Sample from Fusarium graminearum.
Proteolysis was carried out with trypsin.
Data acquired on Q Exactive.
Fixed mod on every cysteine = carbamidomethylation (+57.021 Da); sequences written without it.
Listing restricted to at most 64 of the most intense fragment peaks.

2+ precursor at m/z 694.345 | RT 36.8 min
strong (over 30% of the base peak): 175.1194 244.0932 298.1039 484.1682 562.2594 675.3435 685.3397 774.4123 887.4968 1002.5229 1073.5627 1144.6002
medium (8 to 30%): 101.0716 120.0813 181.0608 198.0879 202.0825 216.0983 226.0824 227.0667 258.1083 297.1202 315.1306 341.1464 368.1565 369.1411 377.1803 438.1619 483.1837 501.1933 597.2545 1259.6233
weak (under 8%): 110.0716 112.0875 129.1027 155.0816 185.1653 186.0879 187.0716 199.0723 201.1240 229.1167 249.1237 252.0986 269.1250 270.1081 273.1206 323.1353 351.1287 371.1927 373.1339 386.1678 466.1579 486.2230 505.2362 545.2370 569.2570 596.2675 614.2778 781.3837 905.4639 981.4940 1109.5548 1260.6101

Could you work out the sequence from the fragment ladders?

Charge 2+ and m/z 694.345 put the neutral mass of the precursor at 1386.675 Da.

Start at 19.018 (water plus a proton) and follow the y series from the C-terminus:
y1 175.1194: +156.1016 = R
y3 377.1803: +202.0609 = a gap that could be A + M, or D + S
y4 505.2362: +128.0559 = Q
y5 562.2594: +57.0232 = G
y6 675.3435: +113.0841 = L/I
y7 774.4123: +99.0688 = V
y8 887.4968: +113.0845 = L/I
y9 1002.5229: +115.0261 = D
y10 1073.5627: +71.0398 = A
y11 1144.6002: +71.0375 = A
y12 1259.6233: +115.0231 = D
Intact peptide (MH+) less the final y ion: 128.06 = Q

b ions read from the N-terminal end; the starting point is a proton (1.007):
b2 244.0932: +243.0859 = a gap that could be D + Q, or E + N, or G + W
b3 315.1306: +71.0374 = A
b4 386.1678: +71.0372 = A
b5 501.1933: +115.0255 = D
b6 614.2778: +113.0845 = L/I

Reading, N- to C-terminus: QDAADLVLGQ[gap 202.0609]R (unresolved stretches are given as masses). L = Leu or Ile.

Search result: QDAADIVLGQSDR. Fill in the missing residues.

202.0609 = SD (calculated 202.059)
Calculated mass 1386.674 Da; observed 1386.675 Da.

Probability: 0.99
Assignments:
101.0716 → a1
112.0875 → immonium R-NH3
175.1194 → y1
186.0879 → GQ internal
187.0716 → DA internal
201.1240 → DI-CO internal
216.0983 → a2
226.0824 → b2-H2O
227.0667 → b2-NH3
229.1167 → DI internal
244.0932 → b2
258.1083 → DAA internal
273.1206 → y2-NH3
297.1202 → b3-H2O
298.1039 → b3-NH3
315.1306 → b3
368.1565 → b4-H2O
369.1411 → b4-NH3
371.1927 → AADI internal
373.1339 → DAAD internal
377.1803 → y3
386.1678 → b4
483.1837 → b5-H2O
484.1682 → b5-NH3
501.1933 → b5
505.2362 → y4
545.2370 → y5-NH3
562.2594 → y5
596.2675 → b6-H2O
597.2545 → b6-NH3
614.2778 → b6
675.3435 → y6
685.3397 → precursor-H2O++
774.4123 → y7
887.4968 → y8
1002.5229 → y9
1073.5627 → y10
1144.6002 → y11
1259.6233 → y12